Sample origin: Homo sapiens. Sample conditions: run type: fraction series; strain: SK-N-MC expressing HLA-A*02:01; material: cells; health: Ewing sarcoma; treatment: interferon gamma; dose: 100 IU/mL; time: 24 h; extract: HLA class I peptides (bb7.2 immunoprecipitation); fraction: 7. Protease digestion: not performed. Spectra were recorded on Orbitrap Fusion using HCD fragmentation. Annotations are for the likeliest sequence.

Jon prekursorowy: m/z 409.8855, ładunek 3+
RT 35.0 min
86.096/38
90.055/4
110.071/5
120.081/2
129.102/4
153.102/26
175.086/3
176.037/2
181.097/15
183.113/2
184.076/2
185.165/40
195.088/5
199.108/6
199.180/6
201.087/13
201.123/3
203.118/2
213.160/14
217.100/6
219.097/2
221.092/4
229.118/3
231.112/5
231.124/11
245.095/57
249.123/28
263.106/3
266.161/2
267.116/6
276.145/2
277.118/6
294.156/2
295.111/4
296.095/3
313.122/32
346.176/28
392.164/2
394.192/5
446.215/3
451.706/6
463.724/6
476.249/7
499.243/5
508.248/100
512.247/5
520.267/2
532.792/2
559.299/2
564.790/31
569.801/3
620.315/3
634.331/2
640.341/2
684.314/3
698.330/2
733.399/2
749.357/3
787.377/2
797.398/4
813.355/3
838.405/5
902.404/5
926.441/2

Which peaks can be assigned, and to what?
90.055 -> y1 +A, 219.097 -> y2 +E, 512.247 -> y5 +HGV, 640.341 -> y6 +K, 787.377 -> y7 +M[Oxidation], 394.192 -> y7²⁺, 902.404 -> y8 +D, 451.706 -> y8²⁺, 508.248 -> y9²⁺ +L, 564.790 -> y10²⁺ +I, 213.160 -> b2 +VI, 569.801 -> b10²⁺, 201.087 -> y2-H2O, 838.405 -> y8-CH4SO, 476.249 -> y9-CH4SO²⁺, 499.243 -> y9-H2O²⁺, 532.792 -> y10-CH4SO²⁺, 185.165 -> a2, 195.088 -> int(HG), 201.123 -> int(LD-CO), 229.118 -> int(LD), 266.161 -> int(KH), 294.156 -> int(HGV), 86.096 -> Imm-L/I, 110.071 -> Imm-H

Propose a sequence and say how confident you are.
VILDM[Oxidation]KHGVEA - confident

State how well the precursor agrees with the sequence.
Calculated m/z 409.8849 implies an error of +1.4 ppm.

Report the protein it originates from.
Transmembrane emp24 domain-containing protein 10 (TMED10, P49755), residues 122 to 132.

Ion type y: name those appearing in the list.
y1, y2, y5, y6, y7, y8, y9 and y10.

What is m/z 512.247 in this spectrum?
Ion y5 is the peak at m/z 512.247: the last 5 residues (HGVEA), charge 1+.